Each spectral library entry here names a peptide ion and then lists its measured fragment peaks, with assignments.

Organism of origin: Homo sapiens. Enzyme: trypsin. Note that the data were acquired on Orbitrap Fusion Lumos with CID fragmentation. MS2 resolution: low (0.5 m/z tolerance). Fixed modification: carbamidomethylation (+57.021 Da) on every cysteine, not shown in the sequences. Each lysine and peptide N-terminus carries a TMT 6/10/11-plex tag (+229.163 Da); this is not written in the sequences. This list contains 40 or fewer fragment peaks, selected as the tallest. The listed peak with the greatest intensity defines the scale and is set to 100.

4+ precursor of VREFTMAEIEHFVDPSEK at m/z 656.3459
345.20 4 y4++
376.26 6 y1+
489.41 3
505.34 4 y2+
516.03 2
525.11 29 b11+++
560.33 3
564.78 6
574.16 32 b12+++
592.44 3 y3+
597.50 7
602.47 3
607.17 28 b13+++
628.53 3
630.58 3
633.93 6
635.18 2
638.34 5
639.37 4
644.67 3
645.51 100 b14+++ or b9-NH3++
646.51 2
647.49 8
677.76 4
683.45 3
688.46 2
689.42 32 y4+
690.48 5 y4+ iso1
698.45 2
718.51 12 b10++
739.85 3
749.29 3
750.13 3
773.14 2
787.07 12 b11++
804.49 13 y5+
805.46 3 y5+ iso1
903.49 6 y6+
910.14 3 b13++
967.62 11 b14++
Assignment confidence: 0.99

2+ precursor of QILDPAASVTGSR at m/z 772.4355
330.34 2
358.29 7 b1+
443.48 2
471.39 6 b2+
584.52 7 b3+
606.30 2
649.46 1
677.46 1
682.42 1 b4-NH3+
698.72 3
699.50 91 b4+
700.42 5 b4+ iso1
732.36 1
739.05 1
740.26 3
748.46 2
750.58 3
751.46 2
754.65 4
758.08 1
763.69 11 prec-H2O++
827.47 2 y9-H2O+
828.45 1
845.49 100 y9+
846.50 12 y9+ iso1
867.52 1 b6+
938.66 2 b7+
960.51 7 y10+
1073.62 10 y11+
1124.67 2 b9+
1186.67 9 y12+
1187.59 1 y12+ iso1
1225.72 2 b10+
1297.76 2
1298.73 1
1314.81 2
1386.86 2
1387.82 3
1388.77 2
1389.74 4
Assignment confidence: 0.99